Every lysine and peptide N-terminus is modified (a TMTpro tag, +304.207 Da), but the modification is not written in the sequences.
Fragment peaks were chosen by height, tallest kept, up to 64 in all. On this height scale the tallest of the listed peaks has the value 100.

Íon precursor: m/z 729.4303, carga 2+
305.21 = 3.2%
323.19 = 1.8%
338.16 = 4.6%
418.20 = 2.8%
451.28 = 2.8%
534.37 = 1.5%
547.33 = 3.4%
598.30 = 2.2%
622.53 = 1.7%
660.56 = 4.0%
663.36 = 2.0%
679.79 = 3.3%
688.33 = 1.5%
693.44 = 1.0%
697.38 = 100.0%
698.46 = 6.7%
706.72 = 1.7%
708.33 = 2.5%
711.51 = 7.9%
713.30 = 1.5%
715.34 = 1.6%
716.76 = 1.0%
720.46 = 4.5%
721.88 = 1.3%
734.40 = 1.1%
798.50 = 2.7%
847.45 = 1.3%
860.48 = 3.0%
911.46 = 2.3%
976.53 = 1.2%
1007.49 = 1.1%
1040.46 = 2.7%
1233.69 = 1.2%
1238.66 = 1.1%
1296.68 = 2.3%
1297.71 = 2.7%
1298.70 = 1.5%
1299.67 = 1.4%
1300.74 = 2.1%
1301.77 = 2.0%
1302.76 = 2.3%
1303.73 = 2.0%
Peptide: LELAEM[+15.9949]K
Assignment confidence: fairly high, 90%
Alternative assignments: none
Elemental formula: C52[13C]14H114N10[15N]4O19S; Precursor mass error: +0.3 ppm; Matched intensity: 16%; Backbone bonds with an ion: 5 of 6; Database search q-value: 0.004; From protein: c-Myc-binding protein (Mycbp, Q9EQS3); Location: 67-73; Protein's organism: Mus musculus; Residues whose order the peaks leave open: A4-E5
Ions assigned: b1 = 418.20, y1 = 451.28, b2 = 547.33, y2 = 598.30, b3 = 660.56, p-H2O 2+ = 720.46, y4 = 798.50, b5 = 860.48, y5 = 911.46, b6 = 1007.49, y6 = 1040.46

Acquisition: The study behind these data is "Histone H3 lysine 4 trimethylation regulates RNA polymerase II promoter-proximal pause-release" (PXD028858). Organism of origin: Mus musculus. Sample details: strain: E14 embryonic stem cells, DPY30-mAID; material: cells; extract: immunoprecipitate; mixed conditions: vehicle (DMSO) 0 h and auxin 8 h; anti-RNA polymerase II and IgG control pull-downs. The digestion used trypsin. Instrument: Orbitrap Fusion Lumos (fragmentation by CID). Fragment m/z values are accurate only to about 0.5.